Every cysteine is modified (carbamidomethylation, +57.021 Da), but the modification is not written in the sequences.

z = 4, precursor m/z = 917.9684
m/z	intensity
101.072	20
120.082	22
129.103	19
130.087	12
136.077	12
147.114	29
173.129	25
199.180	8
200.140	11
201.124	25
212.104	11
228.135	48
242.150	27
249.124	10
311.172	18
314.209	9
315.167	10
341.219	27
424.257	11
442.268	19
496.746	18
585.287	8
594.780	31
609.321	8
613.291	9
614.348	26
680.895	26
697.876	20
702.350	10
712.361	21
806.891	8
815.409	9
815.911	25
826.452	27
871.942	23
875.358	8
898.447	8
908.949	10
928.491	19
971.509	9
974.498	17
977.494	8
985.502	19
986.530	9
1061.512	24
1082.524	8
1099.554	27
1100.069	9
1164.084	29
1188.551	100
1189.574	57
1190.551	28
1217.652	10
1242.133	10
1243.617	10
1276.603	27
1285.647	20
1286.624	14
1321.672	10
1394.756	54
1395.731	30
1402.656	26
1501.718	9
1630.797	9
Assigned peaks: 101.07 (Imm-Q), 129.10 (y(1)-H2O), 130.09 (y(1)-NH3), 147.11 (y(1)), 200.14 (a(2)), 228.14 (b(2)), 311.17 (int. PNV), 314.21 (int. VTI), 315.17 (b(3)), 341.22 (int. LNI), 442.27 (int. IQVT), 594.78 (y(10) 2+), 613.29 (b(6)), 712.36 (b(7)), 806.89 (y(14)-NH3 2+), 815.41 (y(14) 2+), 871.94 (y(15) 2+), 928.49 (y(16) 2+), 985.50 (y(17) 2+), 1082.52 (b(11)-NH3), 1099.55 (b(11)), 1164.08 (y(20) 2+), 1188.55 (y(10)), 1242.13 (y(22) 2+), 1285.65 (y(23) 2+), 1402.66 (y(12))
Potential peptides: {"INSSPNVNTTASGVEDLNIIQVTIPDDDNERLSK": "90%"}
Modified residues: none; Calculated monoisotopic mass: 3667.8177 Da; Precursor mass error: +7.3 ppm; Protein: General transcription factor II-I (GTF2I, P78347); Taxon: Homo sapiens; Measured neutral mass: 3667.844 Da; Order not fixed by the main ion series: I1-N2, S4-N6, N8-A11, G13-V14, E15-L17, Q21-V22, T23-I24, P25-S33

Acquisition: The sample analysed here came from Homo sapiens. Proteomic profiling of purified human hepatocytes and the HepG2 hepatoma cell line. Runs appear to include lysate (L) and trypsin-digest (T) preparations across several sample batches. The sample: method: Q Exactive, LC-MS/MS. For digestion, trypsin was used. Fragmentation method: HCD.